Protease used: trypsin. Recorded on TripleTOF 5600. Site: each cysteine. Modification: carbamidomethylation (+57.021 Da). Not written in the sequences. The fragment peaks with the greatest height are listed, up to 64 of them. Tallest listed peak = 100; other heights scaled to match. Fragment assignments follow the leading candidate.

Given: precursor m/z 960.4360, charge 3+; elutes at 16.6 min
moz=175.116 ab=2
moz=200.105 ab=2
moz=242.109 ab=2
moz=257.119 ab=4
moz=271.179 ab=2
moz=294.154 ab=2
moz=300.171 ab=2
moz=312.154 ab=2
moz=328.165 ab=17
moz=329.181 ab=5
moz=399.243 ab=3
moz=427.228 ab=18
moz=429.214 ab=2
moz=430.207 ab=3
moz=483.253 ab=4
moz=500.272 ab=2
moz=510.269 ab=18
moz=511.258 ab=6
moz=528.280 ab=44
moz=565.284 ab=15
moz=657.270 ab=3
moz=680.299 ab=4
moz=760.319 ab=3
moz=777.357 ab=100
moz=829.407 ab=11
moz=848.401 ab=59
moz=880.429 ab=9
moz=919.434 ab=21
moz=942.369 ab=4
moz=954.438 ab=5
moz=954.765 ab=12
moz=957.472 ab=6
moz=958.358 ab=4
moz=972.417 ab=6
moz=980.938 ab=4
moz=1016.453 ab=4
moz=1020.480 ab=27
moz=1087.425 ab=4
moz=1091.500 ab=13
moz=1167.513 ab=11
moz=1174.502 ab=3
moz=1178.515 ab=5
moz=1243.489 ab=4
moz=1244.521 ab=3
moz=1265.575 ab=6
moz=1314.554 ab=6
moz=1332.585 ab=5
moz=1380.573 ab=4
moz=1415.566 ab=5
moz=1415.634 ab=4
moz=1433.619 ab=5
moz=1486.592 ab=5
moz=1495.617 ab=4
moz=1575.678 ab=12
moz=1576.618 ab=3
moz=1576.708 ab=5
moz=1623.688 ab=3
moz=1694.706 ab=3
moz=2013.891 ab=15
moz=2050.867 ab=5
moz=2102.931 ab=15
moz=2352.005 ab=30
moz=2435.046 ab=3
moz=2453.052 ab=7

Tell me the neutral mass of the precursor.
Evaluating 3 × (m/z − 1.00728) gives 2878.286 Da.

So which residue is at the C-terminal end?
Arginine (R).

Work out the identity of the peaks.
ion	m/z
y1	175.116
y5	565.284
y6	680.299
y7	777.357
y8	848.401
y9	919.434
y10	1020.480
y11	1091.500
y13	1265.575
y15	1495.617
y16	1623.688
y17	1694.706
y22	2050.867
y25	2352.005
y26	2453.052
b2	200.105
b3	328.165
b4	427.228
b5	528.280
b8	829.407
b10	957.472
b23	2102.931
y7-NH3	760.319
y25-H2O^2	1167.513
y26-H2O	2435.046
b5-H2O	510.269
b5-NH3	511.258
b22-H2O	2013.891
a3	300.171
precursor-H2O^3	954.438
precursor-NH3^3	954.765
internal QVT	329.181
internal PGFGA	430.207

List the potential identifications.
AQQVTPGFGAGGNAQDDSSATAAPDSMTAR (confidence 99%)

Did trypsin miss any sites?
No.

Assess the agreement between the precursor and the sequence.
The m/z should be 960.4335 in theory, so the error is +2.6 ppm.

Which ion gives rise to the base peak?
It is y7 at m/z 777.357: the last 7 residues (PDSMTAR), charge 1+.